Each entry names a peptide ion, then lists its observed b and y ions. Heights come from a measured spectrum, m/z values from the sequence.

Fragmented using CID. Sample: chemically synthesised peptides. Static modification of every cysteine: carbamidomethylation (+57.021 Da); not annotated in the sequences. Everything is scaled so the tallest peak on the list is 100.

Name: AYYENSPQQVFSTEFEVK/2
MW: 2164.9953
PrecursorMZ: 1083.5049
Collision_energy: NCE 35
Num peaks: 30
375.2238 4 y(3)
398.1711 3 b(3)
522.2922 12 y(4)
527.2136 5 b(4)
641.2566 8 b(5)
651.3348 14 y(5)
719.8643 4 y(12)++
728.2886 19 b(6)
752.3825 15 y(6)
763.3803 4 y(13)++
820.4017 3 y(14)++
839.4146 55 y(7)
884.9230 6 y(15)++
953.4000 4 b(8)
966.4547 41 y(16)++
986.4829 87 y(8)
1047.9863 4 y(17)++
1180.5270 32 b(10)
1213.6100 13 y(10)
1327.5953 22 b(11)
1341.6685 5 y(11)
1414.6273 5 b(12)
1438.7213 100 y(12)
1515.6750 4 b(13)
1525.7533 31 y(13)
1639.7963 13 y(14)
1644.7177 5 b(14)
1768.8389 3 y(15)
1791.7860 3 b(15)
1920.8286 4 b(16)

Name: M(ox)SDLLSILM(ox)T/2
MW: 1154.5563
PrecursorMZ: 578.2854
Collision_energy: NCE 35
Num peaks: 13
235.0747 5 b(2)
267.1009 30 y(2)
350.1017 12 b(3)
380.1850 100 y(3)
463.1857 22 b(4)
493.2690 45 y(4)
663.3018 52 b(6)
693.3851 10 y(6)
776.3859 62 b(7)
806.4692 2 y(7)
889.4699 43 b(8)
1008.5282 5 y(9)
1036.5054 18 b(9)

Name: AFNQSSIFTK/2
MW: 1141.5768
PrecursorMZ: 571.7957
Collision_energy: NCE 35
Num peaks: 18
219.1128 25 b(2)
248.1605 13 y(2)
333.1557 8 b(3)
395.2289 54 y(3)
405.7214 1 y(7)++
461.2143 22 b(4)
462.7429 100 y(8)++
508.3130 17 y(4)
536.2771 25 y(9)++
548.2463 18 b(5)
595.3450 30 y(5)
635.2784 7 b(6)
682.3770 81 y(6)
748.3624 12 b(7)
810.4356 34 y(7)
895.4308 9 b(8)
924.4785 92 y(8)
996.4785 11 b(9)

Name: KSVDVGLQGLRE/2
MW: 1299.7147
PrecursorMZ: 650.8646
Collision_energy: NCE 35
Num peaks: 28
216.1343 3 b(2)
304.1616 6 y(2)
315.2027 5 b(3)
358.2085 1 y(6)++
414.2347 4 b(8)++
417.2456 3 y(3)
430.2296 31 b(4)
436.2534 1 y(8)++
442.7455 2 b(9)++
474.2671 25 y(4)
493.7669 2 y(9)++
499.2875 2 b(10)++
529.2980 19 b(5)
543.3011 3 y(10)++
577.3380 42 b(11)++
586.3195 29 b(6)
602.3256 24 y(5)
699.4036 10 b(7)
715.4097 15 y(6)
772.4312 100 y(7)
827.4622 9 b(8)
871.4996 85 y(8)
884.4836 2 b(9)
986.5266 42 y(9)
997.5677 6 b(10)
1085.5950 28 y(10)
1153.6688 3 b(11)
1172.6270 63 y(11)

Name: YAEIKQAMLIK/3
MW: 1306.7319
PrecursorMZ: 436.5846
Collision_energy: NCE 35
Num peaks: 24
130.6021 1 y(2)++
147.1128 4 y(1)
235.1077 21 b(2)
260.1969 4 y(2)
288.1829 2 y(5)++
352.2122 3 y(6)++
364.1503 7 b(3)
367.1976 2 b(6)++
373.2809 7 y(3)
402.7162 2 b(7)++
416.2597 11 y(7)++
468.2364 2 b(8)++
472.8017 21 y(8)++
477.2344 4 b(4)
504.3214 6 y(4)
524.7784 2 b(9)++
537.3230 100 y(9)++
572.8416 53 y(10)++
575.3585 17 y(5)
581.3204 2 b(10)++
605.3293 5 b(5)
703.4171 6 y(6)
831.5121 1 y(7)
1048.5496 1 b(9)